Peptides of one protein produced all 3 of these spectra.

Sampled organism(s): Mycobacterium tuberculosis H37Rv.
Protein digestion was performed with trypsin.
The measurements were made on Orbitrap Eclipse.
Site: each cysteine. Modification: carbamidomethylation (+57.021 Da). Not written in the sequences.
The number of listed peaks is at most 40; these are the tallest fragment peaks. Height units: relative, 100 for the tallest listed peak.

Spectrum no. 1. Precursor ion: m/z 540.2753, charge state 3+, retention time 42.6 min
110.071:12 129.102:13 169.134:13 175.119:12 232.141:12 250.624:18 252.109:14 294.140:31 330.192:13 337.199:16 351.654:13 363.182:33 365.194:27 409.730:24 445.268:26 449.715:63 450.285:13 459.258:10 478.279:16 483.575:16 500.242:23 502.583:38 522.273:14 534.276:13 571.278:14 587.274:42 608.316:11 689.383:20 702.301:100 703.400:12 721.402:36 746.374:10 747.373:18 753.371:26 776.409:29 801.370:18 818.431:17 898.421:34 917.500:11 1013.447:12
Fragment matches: 110.071 imm(H); 175.119 y1; 232.141 y2; 250.624 y4^2; 252.109 GGH internal; 294.140 y5^2; 337.199 a4; 351.654 y6^2; 363.182 y3; 365.194 b4; 409.730 b8^2; 449.715 y8^2; 450.285 a5; 478.279 b5; 483.575 y13^3; 500.242 y4; 502.583 y14^3; 534.276 p-H2O^3; 571.278 y10^2; 587.274 y5; 702.301 y6; 721.402 b7; 753.371 y14^2; 801.370 y7; 898.421 y8; 1013.447 y9
Putative IDs:
1) IGGHLKDPVDSHMGR | 99%

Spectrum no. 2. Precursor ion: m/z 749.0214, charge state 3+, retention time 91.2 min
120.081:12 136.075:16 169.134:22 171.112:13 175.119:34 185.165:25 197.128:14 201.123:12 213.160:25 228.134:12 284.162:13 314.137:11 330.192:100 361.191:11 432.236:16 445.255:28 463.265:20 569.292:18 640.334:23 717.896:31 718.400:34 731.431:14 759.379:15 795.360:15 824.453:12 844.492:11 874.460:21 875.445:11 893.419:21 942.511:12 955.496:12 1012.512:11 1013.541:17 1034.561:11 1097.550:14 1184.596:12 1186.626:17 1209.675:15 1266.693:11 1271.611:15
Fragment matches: 175.119 y1; 228.134 b3; 284.162 PVS internal; 432.236 y3; 569.292 y4; 640.334 y5; 795.360 y15^2; 824.453 y7; 893.419 y17^2; 1097.550 y10; 1271.611 y12
Putative IDs:
1) AGVMTPVSACSSGSEAIAHAWR | 99%

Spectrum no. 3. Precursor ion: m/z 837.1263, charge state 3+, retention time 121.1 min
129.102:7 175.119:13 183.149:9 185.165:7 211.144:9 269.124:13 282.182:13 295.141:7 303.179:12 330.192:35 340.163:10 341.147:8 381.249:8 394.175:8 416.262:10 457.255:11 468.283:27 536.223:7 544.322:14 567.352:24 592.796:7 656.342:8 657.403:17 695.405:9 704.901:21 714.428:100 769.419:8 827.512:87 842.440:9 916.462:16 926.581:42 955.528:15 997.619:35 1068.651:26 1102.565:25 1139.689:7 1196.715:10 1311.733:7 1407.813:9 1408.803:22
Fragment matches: 175.119 y1; 183.149 PL-CO internal; 211.144 PL internal; 269.124 PNG internal; 282.182 PLA internal; 303.179 y3; 340.163 PNGA internal; 381.249 PLAV internal; 416.262 y4; 468.283 b5; 536.223 QM[Oxidation]IM[Oxidation] internal; 544.322 y5; 567.352 b6; 656.342 PLAVQM[Oxidation] internal; 657.403 y6; 695.405 b7; 714.428 y7; 769.419 y16-NH3^2; 827.512 y8; 842.440 b8; 926.581 y9; 955.528 b9; 997.619 y10; 1068.651 y11; 1102.565 b10; 1139.689 y12; 1196.715 y13; 1407.813 y15
Putative IDs:
1) VSPLAVQM[Oxidation]IM[Oxidation]PNGAAAVIGLQLGAR | 99%

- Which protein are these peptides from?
  3-oxoacyl-[acyl-carrier-protein] synthase 1 (kasA, P9WQD9).

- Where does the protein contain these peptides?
  IGGHLKDPVDSHMGR (60-74), VSPLAVQMIMPNGAAAVIGLQLGAR (137-161), AGVMTPVSACSSGSEAIAHAWR (162-183).

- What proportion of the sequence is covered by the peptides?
  Residue count: 62 covered of 416 total (15%).